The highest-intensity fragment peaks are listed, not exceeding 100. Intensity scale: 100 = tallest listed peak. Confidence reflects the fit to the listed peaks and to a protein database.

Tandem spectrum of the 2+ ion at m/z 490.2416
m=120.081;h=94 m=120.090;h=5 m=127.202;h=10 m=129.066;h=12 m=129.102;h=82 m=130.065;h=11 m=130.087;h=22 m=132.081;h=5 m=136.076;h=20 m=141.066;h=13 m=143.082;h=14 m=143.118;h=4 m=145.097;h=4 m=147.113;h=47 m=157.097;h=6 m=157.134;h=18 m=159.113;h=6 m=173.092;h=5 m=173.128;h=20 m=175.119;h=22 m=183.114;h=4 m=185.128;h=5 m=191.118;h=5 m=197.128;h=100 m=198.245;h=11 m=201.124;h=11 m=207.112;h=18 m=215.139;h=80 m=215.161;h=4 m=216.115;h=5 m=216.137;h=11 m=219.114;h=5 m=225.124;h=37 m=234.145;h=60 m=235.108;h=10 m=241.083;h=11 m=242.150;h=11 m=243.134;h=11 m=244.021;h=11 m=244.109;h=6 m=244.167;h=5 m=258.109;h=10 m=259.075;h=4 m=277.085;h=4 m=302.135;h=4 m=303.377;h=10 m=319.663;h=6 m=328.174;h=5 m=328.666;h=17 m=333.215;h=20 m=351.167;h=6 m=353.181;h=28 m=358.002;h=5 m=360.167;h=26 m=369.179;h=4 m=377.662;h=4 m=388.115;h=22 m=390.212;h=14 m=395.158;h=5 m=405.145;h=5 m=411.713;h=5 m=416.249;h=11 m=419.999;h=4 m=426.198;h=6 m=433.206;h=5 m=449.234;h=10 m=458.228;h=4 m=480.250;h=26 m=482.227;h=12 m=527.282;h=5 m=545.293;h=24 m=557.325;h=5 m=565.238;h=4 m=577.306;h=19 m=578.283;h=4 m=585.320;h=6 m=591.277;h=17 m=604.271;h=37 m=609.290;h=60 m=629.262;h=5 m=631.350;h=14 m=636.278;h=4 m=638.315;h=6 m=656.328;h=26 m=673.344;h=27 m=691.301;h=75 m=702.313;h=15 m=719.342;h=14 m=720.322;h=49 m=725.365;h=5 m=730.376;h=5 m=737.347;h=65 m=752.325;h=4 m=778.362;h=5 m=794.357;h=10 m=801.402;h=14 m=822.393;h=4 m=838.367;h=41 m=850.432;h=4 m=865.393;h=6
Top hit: ELQEM[Oxidation]VSK (high, 99%)
Share of listed intensity explained: 41%; Bond coverage: 7 of 7; Species: Stylophora pistillata; Precursor neutral mass: 978.469 Da; Residues whose order the peaks leave open: none
Labelled peaks: [(129.102, "y1-H2O"), (130.087, "y1-NH3"), (147.113, "y1"), (215.139, "a2"), (216.137, "y2-H2O"), (225.124, "b2-H2O"), (234.145, "y2"), (243.134, "b2"), (333.215, "y3"), (353.181, "b3-H2O"), (369.179, "y6++"), (405.145, "int. QEM[Oxidation]"), (416.249, "y4-CH4SO"), (480.250, "y4"), (482.227, "b4-H2O"), (545.293, "y5-CH4SO"), (591.277, "y5-H2O"), (609.290, "y5"), (629.262, "b5-H2O"), (719.342, "y6-H2O"), (720.322, "y6-NH3"), (737.347, "y6"), (850.432, "y7")]

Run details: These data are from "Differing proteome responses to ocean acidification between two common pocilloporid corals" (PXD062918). Taxonomy: Stylophora pistillata. The study asks how two pocilloporid corals, Stylophora pistillata and Pocillopora damicornis, adjust their proteomes to ocean acidification. Colonies were kept for about two months in seawater at control (~480 ppm), moderate (~940 ppm) or high (~2800 ppm) pCO2, and whole-body tissue was analysed by label-free quantitative proteomics with three or more replicates per species and treatment. The sample: material: whole body tissue; treatment: seawater pCO2 ~480 ppm (control); time: 62 days; medium: seawater at 28 C; method: Q Exactive HF, label-free. Protease: trypsin. Ion dissociation was performed by HCD.